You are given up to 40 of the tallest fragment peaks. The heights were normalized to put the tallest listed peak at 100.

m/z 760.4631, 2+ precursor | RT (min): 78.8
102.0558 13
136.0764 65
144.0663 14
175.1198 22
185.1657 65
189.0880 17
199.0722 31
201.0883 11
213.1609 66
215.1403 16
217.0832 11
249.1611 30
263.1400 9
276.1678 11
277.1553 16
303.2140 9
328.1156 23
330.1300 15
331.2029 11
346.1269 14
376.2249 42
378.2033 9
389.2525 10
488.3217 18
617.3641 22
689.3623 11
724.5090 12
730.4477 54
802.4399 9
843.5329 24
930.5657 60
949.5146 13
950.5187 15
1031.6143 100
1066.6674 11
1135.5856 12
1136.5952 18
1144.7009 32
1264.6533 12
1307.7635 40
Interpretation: LVYLTSILEVLTR
Estimated confidence: 99%
Molecular formula: C71H122N16O20
Theoretical neutral mass: 1518.9021 Da
Precursor mass error: +6.3 ppm
Explained intensity: 75%
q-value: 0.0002
Measured neutral mass: 1518.912 Da
Annotation:
102.0558 13 imm(E)
136.0764 65 imm(Y)
144.0663 14 unassigned
175.1198 22 y1
185.1657 65 a2
189.0880 17 int(TS)
199.0722 31 unassigned
201.0883 11 unassigned
213.1609 66 b2
215.1403 16 int(LT)
217.0832 11 unassigned
249.1611 30 int(YL-28)
263.1400 9 int(VY)
276.1678 11 y2
277.1553 16 int(YL)
303.2140 9 unassigned
328.1156 23 unassigned
330.1300 15 unassigned
331.2029 11 unassigned
346.1269 14 unassigned
376.2249 42 b3
378.2033 9 int(YLT)
389.2525 10 y3
488.3217 18 y4
617.3641 22 y5
689.3623 11 unassigned
724.5090 12 unassigned
730.4477 54 y6
802.4399 9 unassigned
843.5329 24 y7
930.5657 60 y8
949.5146 13 unassigned
950.5187 15 unassigned
1031.6143 100 y9
1066.6674 11 unassigned
1135.5856 12 unassigned
1136.5952 18 unassigned
1144.7009 32 y10
1264.6533 12 unassigned
1307.7635 40 y11
Likely co-fragmented peptide: DTELAEELLQWFLQEEKR (3+), giving 217.0832: b2 | 303.2140: y2 | 346.1269: b3 | 689.3623: y5 | 802.4399: y6 | 949.5146: y7

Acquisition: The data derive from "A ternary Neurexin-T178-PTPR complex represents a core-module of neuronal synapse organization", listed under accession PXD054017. Organisms in this study: Mus musculus and Rattus norvegicus. The proteins were cleaved with trypsin. Fragmentation = HCD.